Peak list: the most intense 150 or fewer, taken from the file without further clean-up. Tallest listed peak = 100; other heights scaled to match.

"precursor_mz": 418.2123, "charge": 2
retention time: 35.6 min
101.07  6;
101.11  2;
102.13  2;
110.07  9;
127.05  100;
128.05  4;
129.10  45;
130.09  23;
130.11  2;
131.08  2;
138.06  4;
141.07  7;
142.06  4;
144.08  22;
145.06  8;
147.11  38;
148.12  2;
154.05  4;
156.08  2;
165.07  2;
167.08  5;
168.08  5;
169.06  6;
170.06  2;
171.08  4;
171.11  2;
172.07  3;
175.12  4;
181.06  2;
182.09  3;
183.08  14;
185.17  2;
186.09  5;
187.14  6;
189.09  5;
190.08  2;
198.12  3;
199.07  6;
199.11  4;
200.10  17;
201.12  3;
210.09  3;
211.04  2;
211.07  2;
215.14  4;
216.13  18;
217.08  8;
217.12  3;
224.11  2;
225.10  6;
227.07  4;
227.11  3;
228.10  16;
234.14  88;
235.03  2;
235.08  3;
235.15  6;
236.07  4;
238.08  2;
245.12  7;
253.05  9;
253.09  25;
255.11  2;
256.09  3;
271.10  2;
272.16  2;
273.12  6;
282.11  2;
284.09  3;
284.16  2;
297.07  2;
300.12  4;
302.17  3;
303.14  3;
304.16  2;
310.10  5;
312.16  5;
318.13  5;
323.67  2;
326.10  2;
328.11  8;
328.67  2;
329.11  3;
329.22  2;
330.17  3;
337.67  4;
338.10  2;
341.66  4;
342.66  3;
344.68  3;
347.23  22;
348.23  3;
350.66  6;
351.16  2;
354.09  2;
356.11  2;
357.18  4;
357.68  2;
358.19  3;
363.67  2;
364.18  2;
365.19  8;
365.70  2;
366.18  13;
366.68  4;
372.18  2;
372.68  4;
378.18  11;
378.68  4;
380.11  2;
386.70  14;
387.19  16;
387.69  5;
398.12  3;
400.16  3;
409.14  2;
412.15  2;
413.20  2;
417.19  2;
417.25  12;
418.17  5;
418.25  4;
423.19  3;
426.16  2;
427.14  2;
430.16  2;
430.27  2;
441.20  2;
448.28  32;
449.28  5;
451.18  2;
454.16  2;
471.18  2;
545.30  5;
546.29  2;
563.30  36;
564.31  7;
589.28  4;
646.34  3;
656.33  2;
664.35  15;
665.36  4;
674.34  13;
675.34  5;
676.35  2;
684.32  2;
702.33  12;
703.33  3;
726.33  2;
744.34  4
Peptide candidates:
1) [Carbamidomethyl]-NTDTLSK (0.90)
PTMs: carbamidomethylation on the N-terminus
Chemical formula: C33H58N10O15
Precursor mass error: +2.1 ppm
Cleavages seen: 6 of 6
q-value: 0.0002
Order taken from the database: none
Matched peaks:
immonium K	101.11
y1-18	129.10
y1-17	130.09
y1-18 13C	130.11
a1	144.08
y1	147.11
y1 13C	148.12
b1	172.07
y2-18	216.13
y2-17	217.12
y2	234.14
y2 13C	235.15
a2	245.12
b2-18	255.11
b2-17	256.09
b2	273.12
TLS-18 internal	284.16
TDT-18 internal	300.12
TLS internal	302.17
DTL-18 internal	312.16
TDT internal	318.13
y6-18^2	323.67
y3-18	329.22
DTL internal	330.17
y3	347.23
y3 13C	348.23
y4-18	430.27
y4	448.28
y4 13C	449.28
b4-18	471.18
y5-18	545.30
y5	563.30
y5 13C	564.31
y6-18	646.34
y6	664.35
y6 13C	665.36

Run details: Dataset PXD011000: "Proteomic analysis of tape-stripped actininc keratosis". The sample was sourced from Homo sapiens. Sample conditions: material: skin stratum corneum (tape strip); clinical group: actinic keratosis lesion. Enzyme: trypsin. Tandem mass spectra were obtained on Q Exactive by means of HCD fragmentation.